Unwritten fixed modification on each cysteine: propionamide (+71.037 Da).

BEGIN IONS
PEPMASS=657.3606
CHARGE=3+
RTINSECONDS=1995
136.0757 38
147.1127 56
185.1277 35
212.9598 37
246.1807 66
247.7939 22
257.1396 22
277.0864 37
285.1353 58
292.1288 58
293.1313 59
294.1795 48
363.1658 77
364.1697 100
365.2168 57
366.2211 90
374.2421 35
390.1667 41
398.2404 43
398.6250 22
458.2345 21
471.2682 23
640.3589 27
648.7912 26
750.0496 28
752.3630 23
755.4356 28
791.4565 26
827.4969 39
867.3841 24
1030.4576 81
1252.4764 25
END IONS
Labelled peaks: 147.1127 -> y1, 246.1807 -> y2, 827.4969 -> y7, 471.2682 -> y8²⁺, 755.4356 -> y13²⁺, 277.0864 -> b2, 390.1667 -> b3
Proposed sequence: M(+15.99)EIATKEPLNPIKQDVK (0.90)
Modified residues: oxidation on M1; Elemental formula: C86H148N22O28S; Mass error: +2.3 ppm; Cleavages seen: 7 of 16; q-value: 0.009; From protein: inorganic diphosphatase (PPA2, A0A3Q1LXA8); Residues: 114-130; Observed mass: 1969.060 Da; Order not shown by the fragments: M1-E2, T5-L9, P11-D15

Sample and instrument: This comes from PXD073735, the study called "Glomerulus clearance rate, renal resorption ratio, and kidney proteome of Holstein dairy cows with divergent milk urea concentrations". The sample derives from Bos taurus. Sample conditions: strain: German Holstein; material: kidney cortex and medulla; medium: total mixed ration, 15% crude protein. Digestion protease: trypsin. Data were collected on Q Exactive HF.